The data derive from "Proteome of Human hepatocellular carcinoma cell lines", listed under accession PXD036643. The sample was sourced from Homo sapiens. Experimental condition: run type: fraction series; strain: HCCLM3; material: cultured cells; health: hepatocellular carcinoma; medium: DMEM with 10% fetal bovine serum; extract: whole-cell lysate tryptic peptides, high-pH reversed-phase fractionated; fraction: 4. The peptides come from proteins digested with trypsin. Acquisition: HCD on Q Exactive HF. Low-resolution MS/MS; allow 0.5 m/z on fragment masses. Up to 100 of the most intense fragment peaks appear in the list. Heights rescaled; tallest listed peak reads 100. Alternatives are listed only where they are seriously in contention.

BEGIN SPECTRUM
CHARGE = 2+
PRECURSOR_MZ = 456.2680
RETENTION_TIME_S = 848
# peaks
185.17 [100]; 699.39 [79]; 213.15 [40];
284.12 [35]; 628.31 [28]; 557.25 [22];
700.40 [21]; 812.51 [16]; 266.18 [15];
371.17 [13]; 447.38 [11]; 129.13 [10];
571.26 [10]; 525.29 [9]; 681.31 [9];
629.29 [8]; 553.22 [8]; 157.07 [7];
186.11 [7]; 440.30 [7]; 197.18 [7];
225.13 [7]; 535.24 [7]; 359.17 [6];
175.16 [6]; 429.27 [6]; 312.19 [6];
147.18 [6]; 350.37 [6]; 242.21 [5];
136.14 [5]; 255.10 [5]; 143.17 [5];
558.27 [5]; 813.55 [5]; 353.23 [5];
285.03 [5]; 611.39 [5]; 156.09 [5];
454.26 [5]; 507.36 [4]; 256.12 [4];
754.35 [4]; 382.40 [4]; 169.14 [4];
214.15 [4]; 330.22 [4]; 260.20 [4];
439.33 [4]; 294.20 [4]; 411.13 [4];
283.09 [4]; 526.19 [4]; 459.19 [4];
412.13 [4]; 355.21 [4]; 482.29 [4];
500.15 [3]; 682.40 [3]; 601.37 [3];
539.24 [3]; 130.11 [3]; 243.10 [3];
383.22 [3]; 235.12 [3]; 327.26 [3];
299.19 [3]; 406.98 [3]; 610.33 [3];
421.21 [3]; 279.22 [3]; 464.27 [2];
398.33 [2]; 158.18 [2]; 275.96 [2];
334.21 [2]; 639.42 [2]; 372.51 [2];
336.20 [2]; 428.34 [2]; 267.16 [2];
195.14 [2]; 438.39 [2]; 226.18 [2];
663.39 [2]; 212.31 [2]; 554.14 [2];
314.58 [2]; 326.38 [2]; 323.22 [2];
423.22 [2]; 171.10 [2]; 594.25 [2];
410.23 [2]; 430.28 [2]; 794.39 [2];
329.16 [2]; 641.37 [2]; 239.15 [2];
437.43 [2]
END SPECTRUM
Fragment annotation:
147.18  y1
284.12  y2
371.17  y3
557.25  y5
699.39  y7
812.51  y8
213.15  b2
355.21  b4
454.26  b5
129.13  y1-H2O
539.24  y5-H2O
681.31  y7-H2O
794.39  y8-H2O
195.14  b2-H2O
185.17  a2
266.18  b3-H2O or y2-H2O
628.31  y6 or b7
447.38  parent-H2O 2+
558.27  y5 iso1
700.40  y7 iso1
813.55  y8 iso1
Interpretation: VLAAVSSHK (confidence 0.99)
Modifications: none
Calculated monoisotopic mass: 910.5236 Da
Precursor error: -2.4 ppm
Bond coverage: 7 of 8
Measured neutral mass: 910.521 Da
Peptide ends: one end was not made by the enzyme
Order taken from the database: none